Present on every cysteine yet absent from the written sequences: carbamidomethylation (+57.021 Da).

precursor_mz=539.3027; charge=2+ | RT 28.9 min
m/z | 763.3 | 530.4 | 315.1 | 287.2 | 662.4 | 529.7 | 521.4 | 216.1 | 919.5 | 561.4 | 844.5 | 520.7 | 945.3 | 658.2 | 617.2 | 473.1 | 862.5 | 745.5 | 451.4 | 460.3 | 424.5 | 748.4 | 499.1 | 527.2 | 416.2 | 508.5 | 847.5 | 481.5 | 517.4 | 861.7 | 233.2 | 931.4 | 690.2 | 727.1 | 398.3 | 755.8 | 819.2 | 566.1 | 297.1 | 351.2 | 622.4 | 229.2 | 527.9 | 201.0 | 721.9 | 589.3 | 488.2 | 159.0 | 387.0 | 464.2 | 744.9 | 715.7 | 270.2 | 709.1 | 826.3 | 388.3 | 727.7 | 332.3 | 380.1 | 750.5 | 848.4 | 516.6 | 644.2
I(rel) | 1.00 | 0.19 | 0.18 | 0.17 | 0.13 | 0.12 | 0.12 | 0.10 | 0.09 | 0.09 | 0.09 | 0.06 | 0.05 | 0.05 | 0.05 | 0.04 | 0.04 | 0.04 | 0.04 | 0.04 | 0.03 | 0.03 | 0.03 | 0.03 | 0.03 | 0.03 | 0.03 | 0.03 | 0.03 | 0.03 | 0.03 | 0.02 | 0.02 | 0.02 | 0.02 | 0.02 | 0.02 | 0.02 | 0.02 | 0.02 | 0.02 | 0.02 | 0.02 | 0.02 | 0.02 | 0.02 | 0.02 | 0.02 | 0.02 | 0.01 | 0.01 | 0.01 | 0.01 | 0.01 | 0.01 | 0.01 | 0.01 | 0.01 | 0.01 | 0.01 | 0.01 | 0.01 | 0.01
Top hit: TGGVTTPLGFK (secure)
Chemical formula: C49H80N12O15
Mass error: +3.9 ppm
Explained intensity: 64%
Backbone bonds with an ion: 6 of 10
Protein: Arginine biosynthesis bifunctional protein ArgJ (argJ, A0ABY6HDT3)
Organism: Acetobacterium wieringae
Order not shown by the fragments: T1-G2, P7-F10
Fragment ions: 561.4: y5, 662.4: y6, 763.3: y7, 862.5: y8, 919.5: y9, 460.3: y9^2, 216.1: b3, 315.1: b4, 416.2: b5, 517.4: b6, 931.4: b10, 745.5: y7-H2O, 844.5: y8-H2O, 297.1: b4-H2O, 398.3: b5-H2O, 287.2: a4, 530.4: precursor-H2O^2

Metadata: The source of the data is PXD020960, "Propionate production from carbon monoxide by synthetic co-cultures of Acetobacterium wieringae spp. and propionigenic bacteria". Species listed for the study: Acetobacterium wieringae and Anaerotignum neopropionicum DSM 3847. Sample conditions: strain: Acetobacterium wieringae strain JM + Anaerotignum neopropionicum DSM 3847; material: cell pellet; treatment: carbon monoxide with 20 mM acetate; medium: basal medium with 1 mM formate, 0.1 g/L yeast extract, 20 mM acetate, CO/N2/CO2 (50:30:20) headspace; time: day 15; extract: SDS lysate, in-gel trypsin digest; fraction: gel slice 3. Digestion of the proteins employed trypsin. MS instrument: LTQ Orbitrap | fragmentation: CID. Fragments were measured at unit resolution, so match them within 0.5 m/z.